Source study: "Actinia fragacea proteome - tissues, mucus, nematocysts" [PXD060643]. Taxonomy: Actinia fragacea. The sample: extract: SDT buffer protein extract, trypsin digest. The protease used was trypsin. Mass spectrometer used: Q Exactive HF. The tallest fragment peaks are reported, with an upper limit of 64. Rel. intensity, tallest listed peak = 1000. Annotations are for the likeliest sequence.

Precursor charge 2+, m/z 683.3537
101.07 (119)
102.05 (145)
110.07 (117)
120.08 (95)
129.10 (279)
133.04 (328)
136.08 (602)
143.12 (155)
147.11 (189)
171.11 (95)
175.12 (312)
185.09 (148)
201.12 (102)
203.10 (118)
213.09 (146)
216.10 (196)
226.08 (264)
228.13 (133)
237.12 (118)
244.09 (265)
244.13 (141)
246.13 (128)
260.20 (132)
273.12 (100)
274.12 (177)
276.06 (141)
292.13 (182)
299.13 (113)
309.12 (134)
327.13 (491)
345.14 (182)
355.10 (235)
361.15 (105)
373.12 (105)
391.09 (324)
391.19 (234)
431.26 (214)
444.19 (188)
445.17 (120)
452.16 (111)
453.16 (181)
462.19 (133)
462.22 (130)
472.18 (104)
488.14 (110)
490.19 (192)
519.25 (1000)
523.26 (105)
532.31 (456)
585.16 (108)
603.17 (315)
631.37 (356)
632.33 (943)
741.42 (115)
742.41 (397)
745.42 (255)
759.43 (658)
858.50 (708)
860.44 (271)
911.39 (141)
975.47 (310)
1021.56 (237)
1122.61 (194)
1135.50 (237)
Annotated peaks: y1 +K 147.11, y2 +L 260.20, y4 +GN 431.26, y5 +T 532.31, y6 +V 631.37, y7 +Q 759.43, y8 +V 858.50, y9 +Y 1021.56, y10 +T 1122.61, b2 +EN 244.09, b3 +T 345.14, y1-H2O 129.10, y7-H2O 741.42, y7-NH3 742.41, b2-H2O 226.08, b3-H2O 327.13, b4-H2O 490.19, a1 102.05, a2 216.10, internal-TGN 273.12, internal-YVQ 391.19, imm Q 101.07, imm Y 136.08
Best hit: ENTYVQVTGNLK
Confidence: 0.99
PTMs: none | Chemical formula: C59H96N16O21 | Monoisotopic mass: 1364.6936 Da | Precursor error: -0.5 ppm | Bonds covered: 9 of 11 | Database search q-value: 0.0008